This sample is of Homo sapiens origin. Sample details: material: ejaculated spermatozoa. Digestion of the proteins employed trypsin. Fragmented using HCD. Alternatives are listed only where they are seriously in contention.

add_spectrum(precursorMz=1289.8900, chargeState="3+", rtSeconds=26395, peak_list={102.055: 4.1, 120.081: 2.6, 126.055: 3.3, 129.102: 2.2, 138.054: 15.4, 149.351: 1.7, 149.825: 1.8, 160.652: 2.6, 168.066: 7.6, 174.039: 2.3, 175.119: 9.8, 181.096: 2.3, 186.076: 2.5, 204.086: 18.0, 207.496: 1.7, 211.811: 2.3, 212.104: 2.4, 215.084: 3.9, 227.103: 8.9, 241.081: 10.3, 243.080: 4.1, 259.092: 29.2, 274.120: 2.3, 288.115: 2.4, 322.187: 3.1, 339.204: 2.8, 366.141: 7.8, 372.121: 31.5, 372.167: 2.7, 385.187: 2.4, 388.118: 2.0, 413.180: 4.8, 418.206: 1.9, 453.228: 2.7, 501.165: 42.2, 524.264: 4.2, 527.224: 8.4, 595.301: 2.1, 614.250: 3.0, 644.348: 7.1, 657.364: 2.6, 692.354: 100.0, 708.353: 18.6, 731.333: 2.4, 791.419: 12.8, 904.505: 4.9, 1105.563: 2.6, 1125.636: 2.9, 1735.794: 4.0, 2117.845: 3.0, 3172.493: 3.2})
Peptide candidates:
* C(cam)VEELPEWNFDGSSTLQSEGSN(deam)SDMYLVPAAMFR | very low, 15%
* C(cam)VEELPEWN(deam)FDGSSTLQSEGSNSDMYLVPAAMFR | very low, 15%
* C(cam)VEELPEWNFDGSSTLQSEGSNSDMYLVPAAMFR at M+1 | very low, 15%
* C(cam)VEELPEWNFDGSSTLQ(deam)SEGSNSDMYLVPAAMFR | very low, 10%
Observed mass: 3866.648 Da
Fragment ions, taking the likeliest candidate:
- 692.354: y6
- 791.419: y7
- 175.119: y1
- 527.224: internal-PEWN
- 904.505: y8
- 413.180: internal-PEW
- 524.264: y4
- 102.055: immonium E
- 322.187: y2
- 339.204: internal-VPAA
- 453.228: y3
- 120.081: immonium F
- 274.120: internal-AAM
- 595.301: y5